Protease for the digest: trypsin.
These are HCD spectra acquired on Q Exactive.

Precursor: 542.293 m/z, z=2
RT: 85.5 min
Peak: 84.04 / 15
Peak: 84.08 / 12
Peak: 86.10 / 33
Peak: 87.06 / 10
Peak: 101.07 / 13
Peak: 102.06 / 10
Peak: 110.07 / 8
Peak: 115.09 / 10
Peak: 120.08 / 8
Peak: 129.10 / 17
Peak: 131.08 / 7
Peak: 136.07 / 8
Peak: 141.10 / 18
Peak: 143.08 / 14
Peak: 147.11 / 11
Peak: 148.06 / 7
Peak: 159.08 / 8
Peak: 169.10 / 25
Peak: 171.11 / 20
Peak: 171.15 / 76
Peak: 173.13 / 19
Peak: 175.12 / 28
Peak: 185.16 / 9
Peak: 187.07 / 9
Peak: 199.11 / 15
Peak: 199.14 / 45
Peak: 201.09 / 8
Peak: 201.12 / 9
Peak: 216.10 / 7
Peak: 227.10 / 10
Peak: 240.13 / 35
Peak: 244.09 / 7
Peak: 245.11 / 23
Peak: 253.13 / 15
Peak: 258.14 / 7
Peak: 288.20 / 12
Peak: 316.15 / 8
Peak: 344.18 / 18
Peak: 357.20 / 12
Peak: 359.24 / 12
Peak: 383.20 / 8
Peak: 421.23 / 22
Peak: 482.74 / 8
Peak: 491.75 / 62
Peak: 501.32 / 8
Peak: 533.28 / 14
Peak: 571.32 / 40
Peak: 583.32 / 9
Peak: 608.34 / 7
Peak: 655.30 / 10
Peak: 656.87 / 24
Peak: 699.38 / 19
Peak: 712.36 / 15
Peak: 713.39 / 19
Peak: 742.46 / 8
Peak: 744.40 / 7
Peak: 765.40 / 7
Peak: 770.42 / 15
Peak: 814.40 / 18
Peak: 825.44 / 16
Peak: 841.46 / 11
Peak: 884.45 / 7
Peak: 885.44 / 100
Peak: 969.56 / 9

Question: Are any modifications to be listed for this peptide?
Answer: No.

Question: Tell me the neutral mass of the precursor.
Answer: Result 1082.571 Da; calc: (m/z − 1.00728) × 2.

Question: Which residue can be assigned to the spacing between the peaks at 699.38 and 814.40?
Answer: A difference of 115.02 is observed; it matches aspartate (D), residue mass 115.03.

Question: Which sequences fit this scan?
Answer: VVADQPDALR
Match confidence: 0.99

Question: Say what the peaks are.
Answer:
y1 +R: 175.12
y2 +L: 288.20
y3 +A: 359.24
y5 +PD: 571.32
y6 +Q: 699.38
y7 +D: 814.40
y8 +A: 885.44
b2 +VV: 199.14
a2: 171.15
prec-H2O²⁺: 533.28
immonium Q-NH3: 84.04
immonium L/I: 86.10
immonium Q: 101.07
Likely co-fragmented peptide: GTVIEAHLDK/2 at m/z 541.79, with y1 147.11, b2 159.08, b3 258.14, y5 583.32, y6 712.36, y7 825.44